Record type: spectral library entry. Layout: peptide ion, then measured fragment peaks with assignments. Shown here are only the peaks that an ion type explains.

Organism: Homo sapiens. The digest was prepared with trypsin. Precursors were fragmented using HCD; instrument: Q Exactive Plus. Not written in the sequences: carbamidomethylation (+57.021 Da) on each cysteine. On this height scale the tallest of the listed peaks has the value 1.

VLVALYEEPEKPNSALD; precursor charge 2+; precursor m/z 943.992
136.076:0.291 "imm(Y)"
157.134:0.095 "AL-CO internal"
171.113:0.131 "VA internal"
185.129:0.133 "AL internal"
185.165:0.417 "a2"
199.108:0.082 "EP-CO internal"
212.104:0.148 "PN internal"
213.160:1.000 "b2"
227.103:0.228 "EP internal"
240.135:0.124 "EK-H2O internal"
247.129:0.151 "y2"
258.145:0.083 "EK internal"
284.197:0.607 "LVA internal"
293.114:0.107 "YE internal"
299.135:0.079 "PNS internal"
312.228:0.534 "b3"
348.194:0.086 "ALY internal"
355.199:0.614 "PEK internal"
370.173:0.168 "PNSA internal"
383.266:0.531 "b4"
397.282:0.370 "LVAL internal"
422.158:0.109 "YEE internal"
447.261:0.152 "VALY internal"
468.353:0.099 "a5"
483.258:0.141 "PNSAL internal"
496.351:0.160 "b5"
616.294:0.448 "y6"
653.328:0.093 "PEKPNS internal"
744.390:0.185 "y7"
970.486:0.631 "y9"
1081.515:0.125 "y10-H2O"
1099.527:0.130 "y10"
1210.562:0.090 "y11-H2O"
1228.571:0.184 "y11"
1391.642:0.321 "y12"
1504.723:0.098 "y13"
1575.766:0.083 "y14"
Confidence: confident, 99%

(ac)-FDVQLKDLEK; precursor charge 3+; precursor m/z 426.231
120.081:0.883 "imm(F)"
129.103:0.580 "y1-H2O"
130.087:0.289 "y1-NH3"
147.113:0.267 "y1"
162.092:1.000 "a1"
187.108:0.386 "DV-CO internal"
201.124:0.108 "DL-CO internal"
215.103:0.105 "DV internal"
228.135:0.117 "VQ internal"
229.118:0.070 "DL internal"
242.188:0.038 "LK internal"
244.130:0.034 "KD internal"
258.146:0.118 "y2-H2O"
259.133:0.048 "y2-NH3"
276.156:0.065 "y2"
277.119:0.110 "a2"
287.103:0.068 "b2-H2O"
305.114:0.333 "b2"
343.162:0.087 "DVQ internal"
357.214:0.057 "LKD internal"
389.241:0.094 "y3"
404.183:0.107 "b3"
428.251:0.095 "y7-H2O 2+"
428.745:0.114 "y7-NH3 2+"
486.256:0.050 "y4-H2O"
504.267:0.161 "y4"
532.240:0.036 "b4"
544.307:0.044 "y9 2+"
632.363:0.104 "y5"
745.446:0.123 "y6"
856.480:0.058 "y7-NH3"
873.505:0.032 "y7"
Confidence: fairly confident, 85%

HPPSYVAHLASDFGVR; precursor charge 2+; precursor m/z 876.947
120.081:0.047 "imm(F)"
136.076:0.060 "imm(Y)"
175.119:0.183 "y1"
235.119:0.657 "b2"
282.146:0.042 "PPS internal"
314.161:0.405 "b3-H2O"
348.155:0.045 "PSY internal"
445.208:0.068 "PPSY internal"
478.278:0.466 "y4"
544.278:0.067 "PPSYV internal"
615.315:0.051 "PPSYVA internal"
655.319:0.034 "PSYVAH internal"
680.335:0.040 "y6"
751.375:0.129 "y7"
759.889:0.210 "y14 2+"
799.412:0.043 "y15-H2O 2+"
808.416:1.000 "y15 2+"
864.459:0.107 "y8"
867.940:0.411 "precursor-H2O 2+"
1001.517:0.144 "y9"
1072.555:0.171 "y10"
1171.634:0.120 "y11"
1257.606:0.040 "b12-H2O"
1334.687:0.038 "y12"
1421.718:0.190 "y13"
1518.773:0.301 "y14"
1615.828:0.040 "y15"
Confidence: confident, 99%